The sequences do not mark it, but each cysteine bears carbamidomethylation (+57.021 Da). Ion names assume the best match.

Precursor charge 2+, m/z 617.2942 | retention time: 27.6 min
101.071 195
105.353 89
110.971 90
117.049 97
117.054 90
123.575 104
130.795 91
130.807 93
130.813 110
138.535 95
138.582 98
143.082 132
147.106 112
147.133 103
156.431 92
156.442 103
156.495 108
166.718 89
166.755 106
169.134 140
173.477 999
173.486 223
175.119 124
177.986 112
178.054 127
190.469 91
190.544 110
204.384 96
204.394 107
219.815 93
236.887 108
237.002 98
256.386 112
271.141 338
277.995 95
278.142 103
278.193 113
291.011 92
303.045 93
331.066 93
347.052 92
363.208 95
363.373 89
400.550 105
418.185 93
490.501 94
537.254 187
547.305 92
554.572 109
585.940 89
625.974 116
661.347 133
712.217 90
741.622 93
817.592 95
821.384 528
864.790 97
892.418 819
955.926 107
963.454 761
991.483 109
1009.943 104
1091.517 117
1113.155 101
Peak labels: y7 (892.418); y8 (963.454); y6 (821.384); b3 (271.141); imm Q (101.071); y5 (661.347); b2 (143.082); y1 (175.119); y9 (1091.517); y4 (547.305)
Plausible peptides:
#1 AAQAACNCVLR: confident
Elemental formula: C48H84N18O16S2; Theoretical neutral mass: 1232.5754 Da; Precursor mass error: -1.3 ppm; Explained intensity: 33%; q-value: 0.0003; From protein: Acetylglutamate kinase (argB, Q72C18); Measured neutral mass: 1232.574 Da

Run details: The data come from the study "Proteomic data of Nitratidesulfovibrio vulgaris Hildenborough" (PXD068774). The sample derives from Nitratidesulfovibrio vulgaris str. Hildenborough. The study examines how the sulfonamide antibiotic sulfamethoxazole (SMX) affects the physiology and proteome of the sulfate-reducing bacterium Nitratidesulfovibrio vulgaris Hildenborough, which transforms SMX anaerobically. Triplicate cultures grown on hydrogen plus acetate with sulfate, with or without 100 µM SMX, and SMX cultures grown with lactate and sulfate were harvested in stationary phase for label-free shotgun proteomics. The sample: strain: Hildenborough DSM 644; material: whole cell pellet; treatment: no sulfamethoxazole; dose: 0 µM; medium: hydrogen, acetate, sulfate; time: day 31, late stationary phase; extract: tryptic digest of crude extract. Protease for the digest: trypsin. The instrument in this experiment was Orbitrap Fusion; ions were fragmented by HCD.